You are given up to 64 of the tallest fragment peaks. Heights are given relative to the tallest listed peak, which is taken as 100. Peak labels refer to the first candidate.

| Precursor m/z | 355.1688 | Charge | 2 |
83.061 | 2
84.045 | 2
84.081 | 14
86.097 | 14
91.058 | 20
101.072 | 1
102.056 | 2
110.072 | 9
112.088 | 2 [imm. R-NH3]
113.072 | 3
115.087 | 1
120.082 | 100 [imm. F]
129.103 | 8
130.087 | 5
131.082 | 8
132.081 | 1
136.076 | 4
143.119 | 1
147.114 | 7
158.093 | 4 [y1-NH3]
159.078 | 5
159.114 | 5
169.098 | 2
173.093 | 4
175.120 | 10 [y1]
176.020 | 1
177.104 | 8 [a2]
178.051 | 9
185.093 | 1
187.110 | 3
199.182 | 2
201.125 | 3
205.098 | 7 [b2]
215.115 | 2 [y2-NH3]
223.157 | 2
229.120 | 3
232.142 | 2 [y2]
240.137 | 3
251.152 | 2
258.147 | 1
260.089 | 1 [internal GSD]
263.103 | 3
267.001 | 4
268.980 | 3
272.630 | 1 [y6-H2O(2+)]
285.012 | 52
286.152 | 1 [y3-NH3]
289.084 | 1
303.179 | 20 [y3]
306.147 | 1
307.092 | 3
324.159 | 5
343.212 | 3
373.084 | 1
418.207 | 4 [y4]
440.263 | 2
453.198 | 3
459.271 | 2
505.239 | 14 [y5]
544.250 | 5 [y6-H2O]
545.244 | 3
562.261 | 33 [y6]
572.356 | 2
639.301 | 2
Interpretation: FGSDAGR
Confidence in the match: confident
PTMs: none
Theoretical neutral mass: 708.3191 Da
Share of listed intensity explained: 47%
Backbone bonds with an ion: 6 of 6
Residues whose order the peaks leave open: none

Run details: Sample source (organism): Bombyx mori. Sample details: material: whole animal; time: egg, freshly laid (white); stage: egg. Enzyme used for proteolysis: trypsin. Spectra from Orbitrap Exploris 480, fragmentation method HCD.